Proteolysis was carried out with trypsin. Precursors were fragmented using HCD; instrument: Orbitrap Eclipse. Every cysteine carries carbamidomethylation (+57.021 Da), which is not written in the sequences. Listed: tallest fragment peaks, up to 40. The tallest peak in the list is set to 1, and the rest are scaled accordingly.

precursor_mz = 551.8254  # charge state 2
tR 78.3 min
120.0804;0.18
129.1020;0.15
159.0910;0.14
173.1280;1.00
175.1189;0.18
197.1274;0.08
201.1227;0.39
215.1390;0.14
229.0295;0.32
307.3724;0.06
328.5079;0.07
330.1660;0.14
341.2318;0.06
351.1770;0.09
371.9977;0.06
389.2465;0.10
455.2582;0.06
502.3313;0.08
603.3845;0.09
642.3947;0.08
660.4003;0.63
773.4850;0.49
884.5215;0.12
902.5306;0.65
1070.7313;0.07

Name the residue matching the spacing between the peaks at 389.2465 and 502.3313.
Difference 113.0848, in line with leucine or isoleucine (L/I) (residue mass 113.0841).

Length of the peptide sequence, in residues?
10 residues.

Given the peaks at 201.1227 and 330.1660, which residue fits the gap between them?
The two peaks differ by 129.0433; this matches glutamate (E), residue mass 129.0426.

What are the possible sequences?
SIELGTLTIR
How sure: 0.99

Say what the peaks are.
- a2, 173.1280
- y1, 175.1189
- int TL-18, 197.1274
- b2, 201.1227
- int TL, 215.1390
- b3, 330.1660
- y3, 389.2465
- y4, 502.3313
- y5, 603.3845
- y6-18, 642.3947
- y6, 660.4003
- y7, 773.4850
- y8-18, 884.5215
- y8, 902.5306

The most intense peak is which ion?
The annotation at m/z 173.1280 is a2, which stands for the first 2 residues (SI), charge 1+, minus CO.

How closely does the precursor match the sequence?
The theoretical value, m/z 551.8270, yields a relative error of -2.8 ppm.

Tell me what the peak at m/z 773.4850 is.
At m/z 773.4850: y7, corresponding to the last 7 residues (LGTLTIR), charge 1+.

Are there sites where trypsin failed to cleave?
There are none.